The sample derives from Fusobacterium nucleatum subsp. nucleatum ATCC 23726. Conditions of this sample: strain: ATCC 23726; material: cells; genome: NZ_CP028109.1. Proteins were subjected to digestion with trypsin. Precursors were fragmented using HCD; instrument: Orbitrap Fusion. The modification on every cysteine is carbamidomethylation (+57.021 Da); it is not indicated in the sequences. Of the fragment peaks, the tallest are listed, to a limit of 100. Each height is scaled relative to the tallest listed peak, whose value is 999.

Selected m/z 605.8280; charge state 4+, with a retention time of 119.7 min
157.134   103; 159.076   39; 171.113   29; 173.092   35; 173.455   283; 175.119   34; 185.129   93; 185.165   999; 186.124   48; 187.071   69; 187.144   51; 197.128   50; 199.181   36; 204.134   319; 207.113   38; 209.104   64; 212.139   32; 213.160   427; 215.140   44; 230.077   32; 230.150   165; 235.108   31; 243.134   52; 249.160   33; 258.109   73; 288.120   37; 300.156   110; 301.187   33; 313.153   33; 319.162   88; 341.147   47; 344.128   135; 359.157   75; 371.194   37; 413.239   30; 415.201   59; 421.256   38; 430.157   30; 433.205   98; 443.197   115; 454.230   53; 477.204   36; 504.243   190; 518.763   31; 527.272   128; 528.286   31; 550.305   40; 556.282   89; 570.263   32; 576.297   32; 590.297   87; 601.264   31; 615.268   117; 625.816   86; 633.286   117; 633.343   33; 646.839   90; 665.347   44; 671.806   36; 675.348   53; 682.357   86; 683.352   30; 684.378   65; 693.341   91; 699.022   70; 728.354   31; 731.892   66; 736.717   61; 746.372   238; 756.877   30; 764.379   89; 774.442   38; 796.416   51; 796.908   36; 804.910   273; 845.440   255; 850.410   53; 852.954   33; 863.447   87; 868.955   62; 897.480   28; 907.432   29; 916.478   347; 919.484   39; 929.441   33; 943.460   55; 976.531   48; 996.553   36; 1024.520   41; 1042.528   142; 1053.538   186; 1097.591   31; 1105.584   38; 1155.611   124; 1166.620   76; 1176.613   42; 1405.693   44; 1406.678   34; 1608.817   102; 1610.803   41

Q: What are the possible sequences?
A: IVIADATKPMDVLHAVLEANDGK
Posterior probability: 0.99

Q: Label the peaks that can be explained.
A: 185.165: a2 | 213.160: b2 | 916.478: y9 | 204.134: y2 | 804.910: y15^2+ | 845.440: y8 | 746.372: y7 | 504.243: y5 | 1053.538: y10 | 230.150: int TK | 344.128: int PMD | 527.272: y10^2+ | 1155.611: b11 | 633.286: y6 | 443.197: int PMDV | 300.156: int IAD | 157.134: int IA-CO | 1608.817: y15 | 433.205: y4 | 185.129: int IA | 693.341: int PMDVLH | 556.282: int PMDVL | 319.162: y3 | 1166.620: y11 | 359.157: int ADAT | 258.109: int ADA | 699.022: y20^3+ | 187.071: int AD | 209.104: int HA | 868.955: y16^2+ | 736.717: y21^3+ | 675.348: y19^3+ | 243.134: int LE | 186.124: y2-H2O | 215.140: int LE-CO | 159.076: int AD-CO | 919.484: y17^2+ | 421.256: int VLHA | 288.120: int DAT | 371.194: int IADA | 173.092: int AT | 633.343: y12^2+ | 301.187: int ATK | 230.077: int ND | 212.139: int TK-H2O | 518.763: y10-NH3^2+ | 728.354: y7-H2O | 430.157: int EAND | 413.239: int AVLE | 171.113: int AV

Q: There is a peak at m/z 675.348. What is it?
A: Identity of m/z 675.348: y19^3+ - the last 19 residues (DATKPMDVLHAVLEANDGK), charge 3+.

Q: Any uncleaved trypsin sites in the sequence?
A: It has none.

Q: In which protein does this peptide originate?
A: L-erythro-3,5-diaminohexanoate dehydrogenase N-terminal domain-containing protein (HMPREF0397_0995, D5RCR0), residues 240 to 262.

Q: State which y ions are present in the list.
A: y2, y3, y4, y5, y6, y7, y8, y9, y10, y11, y12, y15, y16, y17, y19, y20 and y21.